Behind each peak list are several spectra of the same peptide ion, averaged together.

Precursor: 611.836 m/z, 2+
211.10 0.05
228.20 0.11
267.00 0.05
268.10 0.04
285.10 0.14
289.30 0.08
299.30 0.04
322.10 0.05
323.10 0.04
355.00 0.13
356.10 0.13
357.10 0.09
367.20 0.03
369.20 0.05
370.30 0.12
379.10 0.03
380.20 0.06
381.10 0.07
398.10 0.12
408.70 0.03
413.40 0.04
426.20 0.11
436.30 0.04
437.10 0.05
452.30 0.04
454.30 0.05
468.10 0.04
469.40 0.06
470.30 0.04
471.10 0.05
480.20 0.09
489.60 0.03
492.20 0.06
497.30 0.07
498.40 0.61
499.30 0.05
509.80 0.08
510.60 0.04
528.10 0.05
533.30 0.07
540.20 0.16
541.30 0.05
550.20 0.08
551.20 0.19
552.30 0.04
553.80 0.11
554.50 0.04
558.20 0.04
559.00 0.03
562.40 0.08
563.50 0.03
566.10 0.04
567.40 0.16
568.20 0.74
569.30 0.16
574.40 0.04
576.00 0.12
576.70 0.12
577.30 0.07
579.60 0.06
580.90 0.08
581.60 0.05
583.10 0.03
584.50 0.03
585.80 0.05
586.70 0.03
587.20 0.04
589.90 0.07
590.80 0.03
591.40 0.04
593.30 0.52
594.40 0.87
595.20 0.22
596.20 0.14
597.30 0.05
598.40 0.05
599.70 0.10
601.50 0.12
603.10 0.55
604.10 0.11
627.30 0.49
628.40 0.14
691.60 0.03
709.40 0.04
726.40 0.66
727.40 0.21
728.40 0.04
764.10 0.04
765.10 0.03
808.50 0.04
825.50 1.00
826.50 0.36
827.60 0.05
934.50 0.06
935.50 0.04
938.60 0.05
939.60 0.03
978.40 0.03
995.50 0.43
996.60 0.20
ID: VQGIVVSNHGGR
ID confidence: secure, 99%
Molecular formula: C51H87N19O16
Share of listed intensity explained: 47%
Bonds covered: 9 of 11
From protein: 2-Hydroxyacid oxidase 2 (Hao2, Q07523)
Fragment matches: {"211.10": "b2-NH3", "228.20": "b2", "285.10": "b3", "370.30": "a4", "380.20": "b4-H2O", "381.10": "b4-NH3", "398.10": "b4", "426.20": "y4", "480.20": "b5-NH3", "497.30": "b5", "498.40": "y10^2", "540.20": "y5", "541.30": "y5 13C", "562.40": "y11^2", "603.10": "parent-H2O^2", "627.30": "y6", "628.40": "y6 13C", "726.40": "y7", "727.40": "y7 13C", "825.50": "y8", "826.50": "y8 13C", "934.50": "b9", "935.50": "b9 13C", "995.50": "y10", "996.60": "y10 13C"}

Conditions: Taxon: Rattus norvegicus. The peptide ions were fragmented by CID. Fragment m/z values are accurate only to about 0.5.